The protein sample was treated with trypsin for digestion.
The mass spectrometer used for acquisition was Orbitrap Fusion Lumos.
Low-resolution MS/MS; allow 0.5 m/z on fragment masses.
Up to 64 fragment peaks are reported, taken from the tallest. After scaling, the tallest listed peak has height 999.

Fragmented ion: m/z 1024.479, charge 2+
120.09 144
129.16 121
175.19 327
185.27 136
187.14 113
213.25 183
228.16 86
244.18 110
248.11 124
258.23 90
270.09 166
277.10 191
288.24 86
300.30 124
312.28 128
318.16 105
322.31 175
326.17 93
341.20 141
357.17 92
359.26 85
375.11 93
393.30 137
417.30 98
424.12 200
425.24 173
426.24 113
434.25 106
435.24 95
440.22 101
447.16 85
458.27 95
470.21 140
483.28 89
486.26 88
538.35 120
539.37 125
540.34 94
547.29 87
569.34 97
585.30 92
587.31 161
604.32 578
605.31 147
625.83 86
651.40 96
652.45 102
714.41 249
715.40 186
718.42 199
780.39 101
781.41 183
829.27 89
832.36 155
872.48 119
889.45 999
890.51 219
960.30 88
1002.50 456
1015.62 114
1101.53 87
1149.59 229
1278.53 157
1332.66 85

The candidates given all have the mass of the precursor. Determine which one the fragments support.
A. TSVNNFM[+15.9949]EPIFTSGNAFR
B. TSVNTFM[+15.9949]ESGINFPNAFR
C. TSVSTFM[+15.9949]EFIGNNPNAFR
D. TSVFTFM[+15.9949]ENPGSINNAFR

C = TSVSTFM[+15.9949]EFIGNNPNAFR.

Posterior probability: 99%
Assigned peaks: 120.09 = imm F, 175.19 = y(1), 270.09 = b(3)-H2O, 288.24 = b(3), 322.31 = y(2), 357.17 = b(4)-H2O, 375.11 = b(4), 393.30 = y(3), 458.27 = b(5)-H2O, 587.31 = y(5)-NH3, 604.32 = y(5), 718.42 = y(6), 832.36 = y(7), 889.45 = y(8), 890.51 = y(8) M+1, 1002.50 = y(9), 1015.62 = precursor-H2O++, 1149.59 = y(10), 1278.53 = y(11)